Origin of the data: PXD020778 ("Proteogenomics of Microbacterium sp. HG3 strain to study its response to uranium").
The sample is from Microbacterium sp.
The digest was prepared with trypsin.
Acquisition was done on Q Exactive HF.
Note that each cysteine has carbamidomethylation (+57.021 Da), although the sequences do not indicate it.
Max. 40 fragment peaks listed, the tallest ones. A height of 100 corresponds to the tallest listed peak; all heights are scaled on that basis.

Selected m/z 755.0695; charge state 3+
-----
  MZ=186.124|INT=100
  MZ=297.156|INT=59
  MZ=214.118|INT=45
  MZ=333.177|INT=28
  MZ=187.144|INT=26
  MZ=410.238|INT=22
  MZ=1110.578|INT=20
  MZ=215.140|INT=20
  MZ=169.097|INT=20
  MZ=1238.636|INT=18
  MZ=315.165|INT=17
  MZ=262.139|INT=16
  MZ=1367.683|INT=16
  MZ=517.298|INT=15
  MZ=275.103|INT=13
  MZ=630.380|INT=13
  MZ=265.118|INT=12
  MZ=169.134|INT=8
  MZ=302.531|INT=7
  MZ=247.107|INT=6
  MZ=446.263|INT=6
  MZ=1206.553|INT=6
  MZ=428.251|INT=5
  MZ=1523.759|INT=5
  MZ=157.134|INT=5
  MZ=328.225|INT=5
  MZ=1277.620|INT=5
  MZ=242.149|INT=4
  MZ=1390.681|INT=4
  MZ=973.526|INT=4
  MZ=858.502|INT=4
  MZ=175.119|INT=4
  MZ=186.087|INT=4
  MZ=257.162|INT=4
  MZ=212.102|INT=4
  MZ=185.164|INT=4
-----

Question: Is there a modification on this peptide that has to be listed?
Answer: No modifications to list.

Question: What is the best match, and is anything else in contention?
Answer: NVTILAGAGVEGAHDEVIALADK (0.99)

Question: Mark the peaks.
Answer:
| m/z | ion |
|---|---|
| 186.087 | int(GAG) |
| 186.124 | a2 |
| 187.144 | int(TI-CO) |
| 214.118 | b2 |
| 215.140 | int(TI) |
| 242.149 | int(LAG) |
| 262.139 | y2 |
| 297.156 | b3-H2O |
| 315.165 | b3 |
| 328.225 | int(TIL) |
| 333.177 | y3 |
| 410.238 | b4-H2O |
| 428.251 | b4 |
| 446.263 | y4 |
| 517.298 | y5 |
| 630.380 | y6 |
| 858.502 | y8 |
| 973.526 | y9 |
| 1110.578 | y10 |
| 1238.636 | y12 |
| 1367.683 | y13 |
| 1523.759 | y15 |